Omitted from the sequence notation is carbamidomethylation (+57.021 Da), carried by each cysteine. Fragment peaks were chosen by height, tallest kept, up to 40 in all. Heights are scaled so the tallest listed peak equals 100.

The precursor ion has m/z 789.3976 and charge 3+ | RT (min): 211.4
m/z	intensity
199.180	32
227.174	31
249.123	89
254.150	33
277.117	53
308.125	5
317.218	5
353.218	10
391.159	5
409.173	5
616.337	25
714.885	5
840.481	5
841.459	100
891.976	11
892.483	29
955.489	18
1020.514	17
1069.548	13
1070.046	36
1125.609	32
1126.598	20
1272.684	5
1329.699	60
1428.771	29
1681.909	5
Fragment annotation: 317.22 y3; 840.48 y8; 955.49 y9; 1125.61 y11; 1272.68 y12; 1329.70 y13; 1428.77 y14; 714.89 y14²⁺; 1681.91 y17; 841.46 y17²⁺; 891.98 y18²⁺; 277.12 b2; 249.12 a2; 254.15 int(PGV); 308.13 int(SGY); 353.22 int(PGVV); 409.17 int(SGYT)
Likeliest peptide: FESGYTPGVVGFGLDAHAMLGLK (strong, 90%)
Elemental formula: C109H164N26O31S
Share of listed intensity explained: 69%
Backbone bonds with an ion: 10 of 22
Protein match: Histidine-specific outer membrane porin D (opdC, Q88PP9)
Residues: 70-92
Stretches of unproven order: F1-E2, S3-Y5, P7-V9, G13-L14, A16-L20, G21-K23

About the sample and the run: Sample: Pseudomonas putida KT2440. Sample details: strain: PaW85 (KT2440 isogenic); material: whole cells; genotype: rluA deletion; medium: M9 glucose + casamino acids; time: mid-log phase. Digested with trypsin. Instrument used: LTQ Orbitrap XL.